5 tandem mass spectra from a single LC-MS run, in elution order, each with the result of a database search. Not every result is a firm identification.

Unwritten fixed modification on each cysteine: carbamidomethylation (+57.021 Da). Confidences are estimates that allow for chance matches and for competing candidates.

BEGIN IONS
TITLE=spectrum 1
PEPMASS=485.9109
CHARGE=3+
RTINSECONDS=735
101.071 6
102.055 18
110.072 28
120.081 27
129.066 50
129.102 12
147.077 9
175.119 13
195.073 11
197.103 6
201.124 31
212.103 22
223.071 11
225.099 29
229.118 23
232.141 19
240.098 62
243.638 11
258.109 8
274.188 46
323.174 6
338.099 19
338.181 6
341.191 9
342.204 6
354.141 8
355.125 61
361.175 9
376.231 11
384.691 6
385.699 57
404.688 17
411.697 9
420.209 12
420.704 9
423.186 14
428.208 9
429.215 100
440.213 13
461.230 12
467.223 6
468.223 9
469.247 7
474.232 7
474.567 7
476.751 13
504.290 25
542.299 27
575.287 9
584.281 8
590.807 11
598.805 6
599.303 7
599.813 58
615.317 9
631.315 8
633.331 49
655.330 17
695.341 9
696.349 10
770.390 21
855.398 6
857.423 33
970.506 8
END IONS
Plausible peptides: no confident match

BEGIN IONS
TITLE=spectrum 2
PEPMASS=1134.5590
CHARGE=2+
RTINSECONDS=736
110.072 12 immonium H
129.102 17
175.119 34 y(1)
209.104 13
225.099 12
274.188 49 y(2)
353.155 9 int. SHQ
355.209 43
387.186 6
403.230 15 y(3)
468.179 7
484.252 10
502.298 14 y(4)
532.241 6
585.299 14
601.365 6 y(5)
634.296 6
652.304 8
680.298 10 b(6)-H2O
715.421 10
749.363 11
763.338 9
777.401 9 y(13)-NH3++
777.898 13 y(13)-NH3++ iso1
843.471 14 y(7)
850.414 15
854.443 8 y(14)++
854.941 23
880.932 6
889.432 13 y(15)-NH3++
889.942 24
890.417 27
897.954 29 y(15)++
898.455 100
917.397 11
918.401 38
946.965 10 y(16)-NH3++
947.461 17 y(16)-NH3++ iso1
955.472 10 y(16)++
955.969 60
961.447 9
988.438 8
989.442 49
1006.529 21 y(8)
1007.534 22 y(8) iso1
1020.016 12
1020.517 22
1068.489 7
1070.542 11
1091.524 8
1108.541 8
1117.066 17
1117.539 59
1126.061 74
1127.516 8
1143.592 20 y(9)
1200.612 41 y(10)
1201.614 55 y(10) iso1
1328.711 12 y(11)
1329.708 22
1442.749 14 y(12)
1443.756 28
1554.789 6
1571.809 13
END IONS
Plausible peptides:
1. ETKN[+0.9840]SHQNKGHYQNVVEVR, 70%
2. ETKNSHQ[+0.9840]NKGHYQNVVEVR, 25%
Organism: Homo sapiens

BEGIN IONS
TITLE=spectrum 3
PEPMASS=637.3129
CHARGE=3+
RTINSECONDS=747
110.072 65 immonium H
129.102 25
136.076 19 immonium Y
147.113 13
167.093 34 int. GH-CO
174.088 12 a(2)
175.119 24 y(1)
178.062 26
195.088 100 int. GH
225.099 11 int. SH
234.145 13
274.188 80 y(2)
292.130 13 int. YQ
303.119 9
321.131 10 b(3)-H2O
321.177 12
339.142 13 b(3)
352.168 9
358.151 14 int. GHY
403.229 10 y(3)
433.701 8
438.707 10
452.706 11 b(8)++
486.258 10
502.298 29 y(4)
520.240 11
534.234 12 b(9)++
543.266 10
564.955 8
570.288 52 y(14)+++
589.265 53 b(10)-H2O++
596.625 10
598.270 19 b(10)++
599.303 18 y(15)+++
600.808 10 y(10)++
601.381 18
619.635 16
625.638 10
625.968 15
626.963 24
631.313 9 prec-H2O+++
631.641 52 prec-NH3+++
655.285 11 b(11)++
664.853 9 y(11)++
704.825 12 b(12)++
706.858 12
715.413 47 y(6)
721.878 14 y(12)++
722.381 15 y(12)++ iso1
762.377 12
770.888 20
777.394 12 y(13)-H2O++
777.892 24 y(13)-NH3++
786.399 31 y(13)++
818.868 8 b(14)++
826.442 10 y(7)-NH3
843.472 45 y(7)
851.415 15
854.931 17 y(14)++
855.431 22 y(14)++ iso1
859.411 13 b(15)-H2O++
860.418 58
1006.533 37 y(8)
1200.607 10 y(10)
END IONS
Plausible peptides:
1. NSHQ[+0.9840]NKGHYQNVVEVR, 75%
2. NSHQN[+0.9840]KGHYQNVVEVR, 20%
Organism: Homo sapiens

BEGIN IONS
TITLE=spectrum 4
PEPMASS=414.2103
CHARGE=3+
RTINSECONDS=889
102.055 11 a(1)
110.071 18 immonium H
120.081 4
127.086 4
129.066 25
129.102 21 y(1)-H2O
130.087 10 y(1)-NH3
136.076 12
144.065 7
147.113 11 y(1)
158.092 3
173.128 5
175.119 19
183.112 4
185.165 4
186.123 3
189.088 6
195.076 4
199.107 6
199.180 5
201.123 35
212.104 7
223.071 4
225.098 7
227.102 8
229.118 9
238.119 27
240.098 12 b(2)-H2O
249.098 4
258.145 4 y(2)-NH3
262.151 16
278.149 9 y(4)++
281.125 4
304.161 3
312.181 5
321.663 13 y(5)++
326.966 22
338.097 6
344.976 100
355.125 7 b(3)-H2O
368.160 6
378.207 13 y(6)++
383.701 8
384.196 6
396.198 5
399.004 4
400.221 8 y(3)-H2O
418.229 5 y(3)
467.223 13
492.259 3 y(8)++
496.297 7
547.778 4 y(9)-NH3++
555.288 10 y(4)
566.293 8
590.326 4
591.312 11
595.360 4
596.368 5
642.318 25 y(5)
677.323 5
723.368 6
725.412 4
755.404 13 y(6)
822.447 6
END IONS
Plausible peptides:
1. EQDLLSHE[+14.0157]QK, 90%
Bond coverage: 6 of 9; Organism: Homo sapiens; Residues the ladder does not order: E1-Q2, D3-L4, E8-Q9

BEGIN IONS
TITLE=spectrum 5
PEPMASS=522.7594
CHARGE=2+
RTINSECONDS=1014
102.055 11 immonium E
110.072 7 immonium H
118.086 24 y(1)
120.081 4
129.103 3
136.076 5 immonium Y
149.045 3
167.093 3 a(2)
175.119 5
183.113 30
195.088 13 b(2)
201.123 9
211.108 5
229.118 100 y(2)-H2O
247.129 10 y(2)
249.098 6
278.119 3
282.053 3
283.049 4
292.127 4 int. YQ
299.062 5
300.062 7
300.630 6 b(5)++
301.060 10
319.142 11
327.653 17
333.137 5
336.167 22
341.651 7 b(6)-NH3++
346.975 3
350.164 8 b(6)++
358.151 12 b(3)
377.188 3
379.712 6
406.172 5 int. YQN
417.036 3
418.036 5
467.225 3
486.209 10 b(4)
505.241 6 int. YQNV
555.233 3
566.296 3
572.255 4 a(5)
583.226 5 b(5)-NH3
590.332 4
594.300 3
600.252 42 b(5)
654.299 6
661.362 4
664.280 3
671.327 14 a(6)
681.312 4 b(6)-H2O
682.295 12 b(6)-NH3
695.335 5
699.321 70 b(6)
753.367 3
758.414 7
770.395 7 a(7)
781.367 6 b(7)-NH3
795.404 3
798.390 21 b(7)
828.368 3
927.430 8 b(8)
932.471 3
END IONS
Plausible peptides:
1. GHYQNVVEV, 99%
Bond coverage: 7 of 8; Organism: Homo sapiens; Residues the ladder does not order: G1-H2

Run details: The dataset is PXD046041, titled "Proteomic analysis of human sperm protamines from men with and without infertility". The biological material was derived from Homo sapiens. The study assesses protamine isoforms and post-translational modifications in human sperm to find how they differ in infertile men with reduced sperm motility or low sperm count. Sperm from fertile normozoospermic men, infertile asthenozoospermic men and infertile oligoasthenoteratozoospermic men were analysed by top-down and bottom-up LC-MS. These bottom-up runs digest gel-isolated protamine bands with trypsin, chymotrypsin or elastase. Recorded for this sample: material: sperm; extract: acid-extracted protamines, gel bands of protamine 1 and 2. Proteolysis was carried out with trypsin. Spectrometer: Orbitrap Fusion Lumos.